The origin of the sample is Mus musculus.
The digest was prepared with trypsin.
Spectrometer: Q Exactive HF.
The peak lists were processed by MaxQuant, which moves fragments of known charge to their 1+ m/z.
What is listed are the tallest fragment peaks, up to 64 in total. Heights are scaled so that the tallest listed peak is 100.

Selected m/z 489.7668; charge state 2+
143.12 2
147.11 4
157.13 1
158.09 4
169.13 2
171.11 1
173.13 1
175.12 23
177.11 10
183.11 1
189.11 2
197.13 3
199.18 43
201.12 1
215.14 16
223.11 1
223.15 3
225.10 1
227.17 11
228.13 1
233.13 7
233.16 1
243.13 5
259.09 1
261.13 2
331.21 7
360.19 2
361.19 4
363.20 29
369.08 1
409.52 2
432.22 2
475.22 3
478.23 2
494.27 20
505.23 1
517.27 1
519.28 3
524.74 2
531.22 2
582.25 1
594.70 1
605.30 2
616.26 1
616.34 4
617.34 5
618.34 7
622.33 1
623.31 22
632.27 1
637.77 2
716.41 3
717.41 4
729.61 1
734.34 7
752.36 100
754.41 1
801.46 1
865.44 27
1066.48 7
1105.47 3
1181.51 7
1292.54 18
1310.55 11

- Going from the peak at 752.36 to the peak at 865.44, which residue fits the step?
  A gap of 113.08 fits leucine or isoleucine (L/I), residue mass 113.08.

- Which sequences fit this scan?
  LLEEYGVR [firm, 99%]

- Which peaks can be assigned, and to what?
  175.12: y(1); 331.21: y(3); 494.27: y(4); 623.31: y(5); 752.36: y(6); 865.44: y(7); 227.17: b(2); 158.09: y(1)-NH3; 605.30: y(5)-H2O; 734.34: y(6)-H2O; 199.18: a(2); 215.14: internal LE-CO; 243.13: internal LE; 259.09: internal EE

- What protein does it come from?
  Probable JmjC domain-containing histone demethylation protein 2C (Jmjd1c, Q69ZK6), residues 2249 to 2256.

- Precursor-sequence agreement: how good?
  The error is +0.9 ppm relative to the theoretical m/z of 489.7664.